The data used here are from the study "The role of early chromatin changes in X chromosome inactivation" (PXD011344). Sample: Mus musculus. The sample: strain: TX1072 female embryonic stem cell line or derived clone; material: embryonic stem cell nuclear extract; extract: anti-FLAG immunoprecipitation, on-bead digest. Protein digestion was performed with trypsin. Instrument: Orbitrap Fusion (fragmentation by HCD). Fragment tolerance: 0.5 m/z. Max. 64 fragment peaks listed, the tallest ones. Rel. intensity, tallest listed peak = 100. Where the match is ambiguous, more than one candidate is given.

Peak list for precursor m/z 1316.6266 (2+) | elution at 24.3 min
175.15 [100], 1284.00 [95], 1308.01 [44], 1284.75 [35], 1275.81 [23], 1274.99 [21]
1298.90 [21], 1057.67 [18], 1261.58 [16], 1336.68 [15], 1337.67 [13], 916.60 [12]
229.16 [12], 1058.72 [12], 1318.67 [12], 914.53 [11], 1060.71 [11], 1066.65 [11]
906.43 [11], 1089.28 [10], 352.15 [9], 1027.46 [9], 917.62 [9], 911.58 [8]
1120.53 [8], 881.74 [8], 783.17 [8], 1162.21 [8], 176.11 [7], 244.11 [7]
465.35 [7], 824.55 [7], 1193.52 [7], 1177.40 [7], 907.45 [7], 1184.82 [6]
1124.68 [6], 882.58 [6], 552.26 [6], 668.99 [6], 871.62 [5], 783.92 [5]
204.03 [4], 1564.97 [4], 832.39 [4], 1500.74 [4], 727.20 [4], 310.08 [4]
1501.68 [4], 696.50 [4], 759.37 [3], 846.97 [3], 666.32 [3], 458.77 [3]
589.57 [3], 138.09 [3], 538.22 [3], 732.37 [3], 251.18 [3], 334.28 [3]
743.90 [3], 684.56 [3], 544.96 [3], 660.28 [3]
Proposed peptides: {"LTHLSSGKEIGNVGYQSEGHLDC(diox)R": "40%"}
Precursor neutral mass: 2631.239 Da
Ions assigned: y(1) at 175.15; y(2) at 310.08; y(4) at 538.22; y(6) at 732.37; y(14)^2+ at 783.92; b(3) at 352.15; b(4) at 465.35; b(5) at 552.26; b(7) at 696.50; b(8) at 824.55; b(10) at 1066.65; b(13) at 1336.68; b(3)-H2O at 334.28; b(13)-H2O at 1318.67; precursor-H2O^2+ at 1308.01; b(13) iso1 at 1337.67